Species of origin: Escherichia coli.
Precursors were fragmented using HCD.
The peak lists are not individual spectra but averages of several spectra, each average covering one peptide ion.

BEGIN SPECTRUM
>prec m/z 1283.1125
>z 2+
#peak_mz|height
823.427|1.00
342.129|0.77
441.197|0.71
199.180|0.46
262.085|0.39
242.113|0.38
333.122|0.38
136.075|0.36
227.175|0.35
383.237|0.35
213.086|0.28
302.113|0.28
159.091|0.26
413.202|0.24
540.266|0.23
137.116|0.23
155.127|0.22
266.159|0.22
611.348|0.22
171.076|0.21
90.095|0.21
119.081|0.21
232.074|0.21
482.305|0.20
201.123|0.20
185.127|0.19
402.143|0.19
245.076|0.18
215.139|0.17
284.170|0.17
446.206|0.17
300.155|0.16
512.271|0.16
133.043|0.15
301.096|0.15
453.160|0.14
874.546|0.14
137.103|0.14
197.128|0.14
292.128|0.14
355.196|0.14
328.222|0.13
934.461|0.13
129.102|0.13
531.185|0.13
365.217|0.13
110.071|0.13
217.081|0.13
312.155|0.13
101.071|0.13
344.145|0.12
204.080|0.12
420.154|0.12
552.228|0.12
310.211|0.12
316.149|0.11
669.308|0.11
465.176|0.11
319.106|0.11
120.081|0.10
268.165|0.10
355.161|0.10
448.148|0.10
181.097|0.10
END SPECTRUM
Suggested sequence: LITCAS(+57.02)EVGIWDYQPDE(+57.02)VVE(+57.02)K, 10%; alternatively LITCAS(+57.02)EVGIWDYQPD(+57.02)EVVE(+57.02)K, 10%; alternatively LITCAS(+57.02)EVGIWD(+57.02)YQPDEVVE(+57.02)K, 5%; alternatively LITCAS(+57.02)E(+57.02)VGIWDYQPDEVVE(+57.02)K, 5%
Fragment ions for the first candidate: 101.071: imm(Q); 129.102: y1-H2O; 136.075: imm(Y); 159.091: imm(W); 199.180: a2; 227.175: b2; 310.211: b3-H2O; 316.149: y2-NH3; 328.222: b3